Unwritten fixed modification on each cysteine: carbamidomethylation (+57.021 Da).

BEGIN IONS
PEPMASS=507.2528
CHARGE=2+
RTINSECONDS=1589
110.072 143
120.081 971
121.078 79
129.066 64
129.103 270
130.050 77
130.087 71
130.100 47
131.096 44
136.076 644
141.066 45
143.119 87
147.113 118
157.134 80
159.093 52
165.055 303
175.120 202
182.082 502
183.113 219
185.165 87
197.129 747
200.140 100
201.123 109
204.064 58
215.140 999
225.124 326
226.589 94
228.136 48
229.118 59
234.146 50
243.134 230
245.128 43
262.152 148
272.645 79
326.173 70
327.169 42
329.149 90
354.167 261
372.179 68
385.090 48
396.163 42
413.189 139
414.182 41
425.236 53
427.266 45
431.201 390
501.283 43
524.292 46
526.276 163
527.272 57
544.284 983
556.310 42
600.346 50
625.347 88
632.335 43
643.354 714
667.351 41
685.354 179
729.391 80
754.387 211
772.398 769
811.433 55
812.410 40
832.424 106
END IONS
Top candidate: KAQVEEFY (0.70); else none of these (0.30)
Observed mass: 1012.491 Da
Peak labels: 120.081: Imm-F | 136.076: Imm-Y | 182.082: y1 | 183.113: b2-NH3 | 200.140: b2 | 329.149: y2 | 427.266: b4 | 556.310: b5 | 685.354: b6 | 832.424: b7

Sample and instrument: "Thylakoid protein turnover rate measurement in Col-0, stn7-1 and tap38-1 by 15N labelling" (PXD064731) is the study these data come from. The sample derives from Arabidopsis thaliana. Sample details: strain: Col-0; genotype: wild type; treatment: 15N metabolic labelling. The digestion used trypsin. The mass spectrometer used was Orbitrap Exploris 240, with HCD as the fragmentation method.